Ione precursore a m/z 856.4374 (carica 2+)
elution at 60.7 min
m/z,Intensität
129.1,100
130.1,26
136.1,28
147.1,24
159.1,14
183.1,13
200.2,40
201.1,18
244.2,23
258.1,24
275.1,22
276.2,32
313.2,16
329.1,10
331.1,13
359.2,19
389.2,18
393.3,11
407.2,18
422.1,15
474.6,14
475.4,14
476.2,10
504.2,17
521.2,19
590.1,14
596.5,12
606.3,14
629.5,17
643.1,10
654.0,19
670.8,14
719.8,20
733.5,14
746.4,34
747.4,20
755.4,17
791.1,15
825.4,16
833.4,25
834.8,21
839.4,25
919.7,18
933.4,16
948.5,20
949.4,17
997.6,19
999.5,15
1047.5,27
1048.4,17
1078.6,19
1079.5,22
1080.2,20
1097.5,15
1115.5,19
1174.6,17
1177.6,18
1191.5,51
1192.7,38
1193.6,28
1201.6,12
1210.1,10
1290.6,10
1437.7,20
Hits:
1. KFMNPFNSPNLFQK (secure, 99%)
Molecular formula: C80H118N20O20S
Theoretical neutral mass: 1710.8552 Da
Matched intensity: 41%
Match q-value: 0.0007
Neutral mass: 1710.860 Da
Fragment matches: 147.1 is y1+, 275.1 is y2+, 422.1 is y3+, 746.4 is y6+, 833.4 is y7+, 1191.5 is y10+, 596.5 is y10++, 276.2 is b2+, 407.2 is b3+, 521.2 is b4+, 1177.6 is b10+, 1290.6 is b11+, 1437.7 is b12+, 129.1 is y1-H2O+, 1174.6 is y10-NH3+, 389.2 is b3-H2O+, 504.2 is b4-NH3+, 948.5 is b8-H2O+, 258.1 is b2-H2O+ or y2-NH3+, 1192.7 is y10+ isotope

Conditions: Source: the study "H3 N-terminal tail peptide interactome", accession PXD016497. The sample under study is from Xenopus laevis. Sample conditions: material: egg extract; extract: biotinylated H3.3 N-terminal tail peptide pull-down, streptavidin beads. Proteins were proteolysed with trypsin. The instrument in this experiment was Orbitrap Fusion; ions were fragmented by HCD. MS2 resolution: low (0.5 m/z tolerance).